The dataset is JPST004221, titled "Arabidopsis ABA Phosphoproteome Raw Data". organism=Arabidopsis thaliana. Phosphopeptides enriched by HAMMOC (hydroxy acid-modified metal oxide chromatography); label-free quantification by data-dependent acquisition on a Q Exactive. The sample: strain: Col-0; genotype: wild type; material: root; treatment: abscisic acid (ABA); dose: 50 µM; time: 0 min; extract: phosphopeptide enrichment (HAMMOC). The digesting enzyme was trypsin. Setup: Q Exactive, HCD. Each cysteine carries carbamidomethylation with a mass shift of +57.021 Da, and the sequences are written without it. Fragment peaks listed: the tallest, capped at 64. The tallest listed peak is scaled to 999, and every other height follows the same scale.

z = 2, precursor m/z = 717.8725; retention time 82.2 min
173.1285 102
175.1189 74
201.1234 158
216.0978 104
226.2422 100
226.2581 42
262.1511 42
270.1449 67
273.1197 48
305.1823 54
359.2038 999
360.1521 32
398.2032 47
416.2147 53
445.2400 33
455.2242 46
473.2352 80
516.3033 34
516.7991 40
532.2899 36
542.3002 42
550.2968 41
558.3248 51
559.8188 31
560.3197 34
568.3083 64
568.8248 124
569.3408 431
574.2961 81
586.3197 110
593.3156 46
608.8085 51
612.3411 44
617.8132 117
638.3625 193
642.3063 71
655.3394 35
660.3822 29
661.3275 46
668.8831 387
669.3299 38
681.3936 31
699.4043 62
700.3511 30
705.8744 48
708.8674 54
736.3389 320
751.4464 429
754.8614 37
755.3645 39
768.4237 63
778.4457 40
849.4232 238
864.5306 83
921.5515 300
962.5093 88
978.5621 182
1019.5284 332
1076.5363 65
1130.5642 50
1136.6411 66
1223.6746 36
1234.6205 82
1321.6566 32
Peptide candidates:
1. LSSQGLLS(+79.97)PIPSR: high
Modified residues: phosphorylation on S8; Chemical formula: C59H104N17O22P; Monoisotopic mass: 1433.7279 Da; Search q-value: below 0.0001; Precursor neutral mass: 1433.730 Da
Labelled peaks:
175.1189: y1
262.1511: y2
359.2038: y3
569.3408: y5
736.3389: y6
849.4232: y7
962.5093: y8
1019.5284: y9
574.2961: y10^2
1234.6205: y11
617.8132: y11^2
1321.6566: y12
661.3275: y12^2
201.1234: b2
416.2147: b4
473.2352: b5
586.3197: b6
699.4043: b7
1076.5363: b10
638.3625: y6-98
751.4464: y7-98
864.5306: y8-98
921.5515: y9-98
1130.5642: y10-17
1136.6411: y11-98
568.8248: y11-98^2
608.8085: y11-18^2
1223.6746: y12-98
612.3411: y12-98^2
270.1449: b3-18
398.2032: b4-18
455.2242: b5-18
568.3083: b6-18
681.3936: b7-18
768.4237: b8-98
978.5621: b10-98
173.1285: a2
445.2400: a5
558.3248: a6
668.8831: precursor-98^2
708.8674: precursor-18^2
216.0978: SQ internal
273.1197: SQG internal
360.1521: SSQG internal